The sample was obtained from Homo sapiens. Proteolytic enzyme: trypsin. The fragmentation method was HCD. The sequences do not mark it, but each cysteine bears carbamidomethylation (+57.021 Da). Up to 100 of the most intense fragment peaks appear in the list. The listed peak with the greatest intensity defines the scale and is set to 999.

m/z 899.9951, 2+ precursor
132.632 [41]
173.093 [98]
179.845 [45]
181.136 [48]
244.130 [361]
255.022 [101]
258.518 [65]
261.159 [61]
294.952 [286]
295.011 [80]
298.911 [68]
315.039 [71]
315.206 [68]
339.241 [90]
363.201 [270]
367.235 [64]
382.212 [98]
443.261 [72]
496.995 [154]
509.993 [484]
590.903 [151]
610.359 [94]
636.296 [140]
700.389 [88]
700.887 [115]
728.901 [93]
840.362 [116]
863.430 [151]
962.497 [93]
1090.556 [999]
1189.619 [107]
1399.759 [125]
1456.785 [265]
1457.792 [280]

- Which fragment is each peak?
  363.201 = y3 +STR, 636.296 = y6 +GTN(deam), 863.430 = y8 +VQ, 962.497 = y9 +V, 1090.556 = y11 +GA, 1189.619 = y12 +V, 1399.759 = y14 +PL, 700.389 = y14^2, 1456.785 = y15 +G, 728.901 = y15^2, 173.093 = b2 +TA, 244.130 = b3 +A, 610.359 = b7, 382.212 = b5-H2O, 367.235 = internal-VGPL, 700.887 = y14^2 isotope, 1457.792 = y15 isotope

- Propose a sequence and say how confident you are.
    TAAVGPLVGAVVQGTN(deam)STR [high]

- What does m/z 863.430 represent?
  The signal at m/z 863.430 corresponds to y8, namely the last 8 residues (VQGTNSTR), charge 1+.